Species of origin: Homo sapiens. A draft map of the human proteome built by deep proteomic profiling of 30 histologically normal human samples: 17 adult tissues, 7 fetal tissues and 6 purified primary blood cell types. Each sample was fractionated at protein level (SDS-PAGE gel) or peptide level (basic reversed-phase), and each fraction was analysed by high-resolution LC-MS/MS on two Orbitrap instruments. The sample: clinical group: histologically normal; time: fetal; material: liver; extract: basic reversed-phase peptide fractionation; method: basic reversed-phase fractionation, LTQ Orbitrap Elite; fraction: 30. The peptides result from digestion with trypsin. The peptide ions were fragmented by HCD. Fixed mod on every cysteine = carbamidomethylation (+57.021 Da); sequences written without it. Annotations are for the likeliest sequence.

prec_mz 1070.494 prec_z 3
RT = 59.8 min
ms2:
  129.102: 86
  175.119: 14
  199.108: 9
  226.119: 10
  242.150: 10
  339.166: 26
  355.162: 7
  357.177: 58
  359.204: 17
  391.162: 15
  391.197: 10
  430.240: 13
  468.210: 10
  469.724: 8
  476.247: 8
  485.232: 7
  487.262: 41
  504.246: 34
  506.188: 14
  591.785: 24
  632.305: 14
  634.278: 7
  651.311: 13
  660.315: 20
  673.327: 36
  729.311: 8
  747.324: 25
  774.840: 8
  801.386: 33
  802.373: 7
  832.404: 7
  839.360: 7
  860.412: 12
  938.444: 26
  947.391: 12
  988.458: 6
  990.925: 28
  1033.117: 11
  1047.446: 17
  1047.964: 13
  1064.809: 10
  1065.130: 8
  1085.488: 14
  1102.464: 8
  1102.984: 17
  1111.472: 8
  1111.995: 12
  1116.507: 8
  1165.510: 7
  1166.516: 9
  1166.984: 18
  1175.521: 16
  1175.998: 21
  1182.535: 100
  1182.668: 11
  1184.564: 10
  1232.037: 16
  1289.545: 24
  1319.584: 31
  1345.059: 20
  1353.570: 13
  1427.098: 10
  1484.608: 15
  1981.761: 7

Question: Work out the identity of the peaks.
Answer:
mz,ion
175.119,y1
242.150,b2
339.166,b3-H2O
357.177,b3
391.162,int. DFQ
391.197,int. KDF
430.240,y4
469.724,y9++
476.247,a4
485.232,int. QDIQ
487.262,y5
504.246,b4
506.188,int. DFQD
591.785,y11++
632.305,b5
651.311,y12-H2O++
660.315,y12++
673.327,y7
729.311,b6-H2O
747.324,b6
774.840,y14++
801.386,y8
839.360,y15++
860.412,b7
938.444,y9
990.925,y18++
1064.809,precursor-NH3+++
1102.984,y20-NH3++
1166.516,y21-H2O++
1175.521,y21++
1353.570,b23-NH3++

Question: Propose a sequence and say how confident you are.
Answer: [+42.0106]-AKDFQDIQQLSSEENDHPFHQGEGPGTR
Conf.: 99%